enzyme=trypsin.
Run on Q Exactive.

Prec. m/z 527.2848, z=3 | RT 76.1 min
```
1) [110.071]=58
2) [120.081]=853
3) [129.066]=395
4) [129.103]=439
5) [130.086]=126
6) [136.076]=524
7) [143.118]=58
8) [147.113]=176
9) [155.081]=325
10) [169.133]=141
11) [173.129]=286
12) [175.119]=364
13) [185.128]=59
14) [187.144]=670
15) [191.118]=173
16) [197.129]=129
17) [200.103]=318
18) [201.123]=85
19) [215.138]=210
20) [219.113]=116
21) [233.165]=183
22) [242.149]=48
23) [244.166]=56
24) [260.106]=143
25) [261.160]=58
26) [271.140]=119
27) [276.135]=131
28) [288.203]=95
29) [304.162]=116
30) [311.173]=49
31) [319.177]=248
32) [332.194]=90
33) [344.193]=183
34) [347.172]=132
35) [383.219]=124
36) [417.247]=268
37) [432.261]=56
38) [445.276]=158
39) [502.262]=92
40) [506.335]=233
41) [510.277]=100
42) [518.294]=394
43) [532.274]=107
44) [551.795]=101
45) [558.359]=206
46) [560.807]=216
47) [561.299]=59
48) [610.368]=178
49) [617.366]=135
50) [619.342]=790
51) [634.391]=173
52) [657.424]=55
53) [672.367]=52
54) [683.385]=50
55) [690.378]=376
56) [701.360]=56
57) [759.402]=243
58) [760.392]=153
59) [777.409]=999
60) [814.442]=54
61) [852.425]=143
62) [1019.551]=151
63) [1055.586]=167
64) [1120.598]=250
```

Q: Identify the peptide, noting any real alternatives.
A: AGAFITK(gg)SATTLER
Confidence: high, 90%

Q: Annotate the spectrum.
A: imm(F) (120.081) | b2 (129.066) | y1 (175.119) | int(IT-CO) (187.144) | int(AF-CO) (191.118) | int(IT-H2O) (197.129) | b3 (200.103) | int(IT) (215.138) | int(AF) (219.113) | int(FI-CO) (233.165) | int(FI) (261.160) | int(GAF) (276.135) | y2 (304.162) | a4 (319.177) | int(TK(gg)) (344.193) | b4 (347.172) | y3 (417.247) | int(TK(gg)SA) (502.262) | y8++ (510.277) | y4 (518.294) | y9-H2O++ (551.795) | y9++ (560.807) | b6 (561.299) | y5 (619.342) | y6-H2O (672.367) | y6 (690.378) | y7-H2O (759.402) | y7-NH3 (760.392) | y7 (777.409) | y8 (1019.551) | y9 (1120.598)

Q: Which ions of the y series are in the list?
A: y1, y2, y3, y4, y5, y6, y7, y8 and y9.